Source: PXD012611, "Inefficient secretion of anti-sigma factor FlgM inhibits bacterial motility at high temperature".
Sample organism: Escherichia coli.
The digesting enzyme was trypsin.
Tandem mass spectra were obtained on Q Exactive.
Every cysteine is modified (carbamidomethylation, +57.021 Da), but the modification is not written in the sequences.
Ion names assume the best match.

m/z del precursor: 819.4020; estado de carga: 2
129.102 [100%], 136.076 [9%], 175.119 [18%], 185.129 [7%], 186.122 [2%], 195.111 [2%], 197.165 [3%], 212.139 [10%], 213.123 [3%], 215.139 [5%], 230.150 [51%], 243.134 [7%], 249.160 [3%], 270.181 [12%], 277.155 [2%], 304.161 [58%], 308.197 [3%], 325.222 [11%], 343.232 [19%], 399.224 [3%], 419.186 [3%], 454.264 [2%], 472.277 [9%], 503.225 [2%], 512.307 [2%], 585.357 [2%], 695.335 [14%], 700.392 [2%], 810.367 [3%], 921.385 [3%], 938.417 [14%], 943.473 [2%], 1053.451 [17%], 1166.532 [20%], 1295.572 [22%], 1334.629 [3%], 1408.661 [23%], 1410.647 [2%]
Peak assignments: imm Y 136.076, y1 175.119, b2-H2O 212.139, b2-NH3 213.123, IE-CO internal 215.139, b2 230.150, IE internal 243.134, YI-CO internal 249.160, YI internal 277.155, y2 304.161, b3-H2O 325.222, b3 343.232, y3 419.186, b4-H2O 454.264, b4 472.277, b5 585.357, y5 695.335, b6 700.392, y6 810.367, y7-NH3 921.385, y7 938.417, b8 943.473, y8 1053.451, y9 1166.532, y10 1295.572, b11 1334.629, y11 1408.661
Likeliest peptide: TKIELDQDYIDER (prob. 99%)
Modified residues: none | Elemental formula: C70H112N18O27 | Calculated mass: 1636.7944 Da | Error: -3.0 ppm | Share of listed intensity explained: 71% | Cleavages seen: 10 of 12 | From protein: tRNA/tmRNA (uracil-C(5))-methyltransferase (trmA, P23003) | Protein positions: 159-171 | Organism: Escherichia coli | Order taken from the database: T1-K2, Y9-I10